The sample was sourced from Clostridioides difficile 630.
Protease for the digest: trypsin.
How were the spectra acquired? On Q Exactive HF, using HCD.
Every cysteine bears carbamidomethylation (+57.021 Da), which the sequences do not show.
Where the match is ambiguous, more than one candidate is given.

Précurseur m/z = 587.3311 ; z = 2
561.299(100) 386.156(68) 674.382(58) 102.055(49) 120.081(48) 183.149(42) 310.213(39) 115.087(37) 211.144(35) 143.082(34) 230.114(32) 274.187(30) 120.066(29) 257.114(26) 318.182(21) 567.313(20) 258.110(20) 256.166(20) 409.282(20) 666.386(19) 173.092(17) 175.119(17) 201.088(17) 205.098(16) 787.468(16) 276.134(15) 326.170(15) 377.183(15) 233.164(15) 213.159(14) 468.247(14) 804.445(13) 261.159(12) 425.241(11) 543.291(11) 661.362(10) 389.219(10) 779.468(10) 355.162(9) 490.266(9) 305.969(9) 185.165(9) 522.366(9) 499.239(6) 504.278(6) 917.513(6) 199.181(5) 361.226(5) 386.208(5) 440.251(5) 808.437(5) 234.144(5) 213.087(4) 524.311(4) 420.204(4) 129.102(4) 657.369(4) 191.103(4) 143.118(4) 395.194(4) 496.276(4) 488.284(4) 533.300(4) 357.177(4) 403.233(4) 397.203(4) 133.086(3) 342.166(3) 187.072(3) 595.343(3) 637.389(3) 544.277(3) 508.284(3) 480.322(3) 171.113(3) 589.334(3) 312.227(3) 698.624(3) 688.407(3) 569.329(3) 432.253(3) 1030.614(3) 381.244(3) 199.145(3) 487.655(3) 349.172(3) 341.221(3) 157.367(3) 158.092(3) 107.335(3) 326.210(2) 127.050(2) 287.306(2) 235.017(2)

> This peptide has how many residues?
The peptide has 12 residues.

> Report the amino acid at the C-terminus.
Threonine, symbol T.

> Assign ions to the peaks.
y1 +T 120.07, y2 +A 191.10, y4 +FG 395.19, y5 +L 508.28, b2 +AA 143.08, b3 +D 258.11, b4 +P 355.16, b5 +I 468.25, b6 +V 567.31, b7 +V 666.39, b8 +L 779.47, y1-H2O 102.06, y2-H2O 173.09, y4-H2O 377.18, y5-H2O 490.27, y6-H2O 589.33, y7-H2O 688.41, a2 115.09, a3 230.11, a5 440.25, int FGA 276.13, int PIV 310.21, int IVV 312.23, int LFG 318.18, int DPI 326.17, int LFGA 389.22, int PIVV 409.28, int DPIV 425.24, int PIVVL 522.37, imm F 120.08

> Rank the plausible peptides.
{"AADPIVVLFGAT": 0.99}

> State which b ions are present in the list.
b2, b3, b4, b5, b6, b7 and b8.

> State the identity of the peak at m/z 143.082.
The peak at m/z 143.082 comes from b2, that is, the first 2 residues (AA), charge 1+.